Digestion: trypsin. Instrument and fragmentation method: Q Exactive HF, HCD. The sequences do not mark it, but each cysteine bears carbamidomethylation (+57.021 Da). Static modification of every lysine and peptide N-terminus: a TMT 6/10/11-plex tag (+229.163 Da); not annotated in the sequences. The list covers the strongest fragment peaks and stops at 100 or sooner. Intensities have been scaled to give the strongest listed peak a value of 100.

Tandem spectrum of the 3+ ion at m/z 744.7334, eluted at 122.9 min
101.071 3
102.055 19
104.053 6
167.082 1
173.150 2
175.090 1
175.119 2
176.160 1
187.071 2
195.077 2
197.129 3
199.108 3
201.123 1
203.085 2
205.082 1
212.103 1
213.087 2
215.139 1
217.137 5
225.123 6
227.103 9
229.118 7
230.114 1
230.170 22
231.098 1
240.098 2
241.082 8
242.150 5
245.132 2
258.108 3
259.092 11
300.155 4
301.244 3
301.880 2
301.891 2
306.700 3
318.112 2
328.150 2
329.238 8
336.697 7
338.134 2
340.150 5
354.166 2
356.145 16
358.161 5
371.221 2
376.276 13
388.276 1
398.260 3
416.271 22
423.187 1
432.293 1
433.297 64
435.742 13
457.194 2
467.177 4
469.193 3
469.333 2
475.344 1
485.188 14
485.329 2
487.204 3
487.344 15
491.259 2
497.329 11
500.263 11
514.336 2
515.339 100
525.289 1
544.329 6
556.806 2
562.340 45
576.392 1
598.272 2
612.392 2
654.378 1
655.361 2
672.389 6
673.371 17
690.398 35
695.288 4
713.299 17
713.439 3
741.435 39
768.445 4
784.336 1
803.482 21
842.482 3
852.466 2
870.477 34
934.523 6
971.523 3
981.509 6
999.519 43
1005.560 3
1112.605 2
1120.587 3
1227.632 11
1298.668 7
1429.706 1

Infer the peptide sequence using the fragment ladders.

Precursor m/z = 744.7334, charge = 3+, neutral mass = 2231.178 Da.

y ladder from the C-terminus, baseline water + proton = 19.018:
y1 376.276: +357.258 = K(+229.16)
y2 433.297: +57.021 = G
y3 562.340: +129.043 = E
y4 690.398: +128.058 = Q
y5 803.482: +113.084 = L/I
y6 934.523: +131.041 = M
y7 1005.560: +71.037 = A
y8 1120.587: +115.027 = D
Whole peptide (MH+) minus the last y ion: 1111.60 = residues not identified by this step

b series from the N-terminal end, starting value H+ (1.007):
b1 329.238: +328.231 = V with the terminal +229.16
b2 416.271: +87.033 = S
b3 515.339: +99.068 = V
b4 612.392: +97.053 = P
b5 741.435: +129.043 = E
b6 870.477: +129.042 = E
b7 999.519: +129.042 = E
b8 1112.605: +113.086 = L/I
b9 1227.632: +115.027 = D
b10 1298.668: +71.036 = A
b11 1429.706: +131.038 = M

Matched peptide: VSVPEEELDAMLQEGK. Calculated mass: 2231.176 Da. Caveat: nothing in these steps tells L from I.

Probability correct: 0.99
Peak identities: y1 376.276, y2 433.297, y3 562.340, y4 690.398, y5 803.482, y6 934.523, y7 1005.560, y8 1120.587, b1 329.238, b2 416.271, b3 515.339, b4 612.392, b5 741.435, b6 870.477, b7 999.519, b8 1112.605, b9 1227.632, b10 1298.668, b11 1429.706, y3-H2O 544.329, y4-H2O 672.389, y4-NH3 673.371, y4-H2O++ 336.697, b2-H2O 398.260, b3-H2O 497.329, b6-H2O 852.466, b7-H2O 981.509, a1 301.244, a2 388.276, a3 487.344, a5 713.439, a6 842.482, a7 971.523, internal-AM-CO 175.090, internal-DA 187.071, internal-VP 197.129, internal-PE-CO 199.108, internal-LD-CO 201.123, internal-AM 203.085, internal-ML-CO 217.137, internal-PE 227.103, internal-LD 229.118, internal-QE-CO 230.114, internal-EE-CO 231.098, internal-QE-H2O 240.098, internal-EE-H2O 241.082, internal-LQ 242.150, internal-ML 245.132, internal-QE 258.108, internal-EE 259.092, internal-LDA 300.155, internal-DAM 318.112, internal-PEE-H2O 338.134, internal-ELD-H2O 340.150, internal-PEE 356.145, internal-ELD 358.161, internal-PEEE 485.188, internal-EELD 487.204, internal-PEEEL 598.272, internal-PEEELD 713.299, immonium Q 101.071, immonium E 102.055, immonium M 104.053, cleaved tag 230.170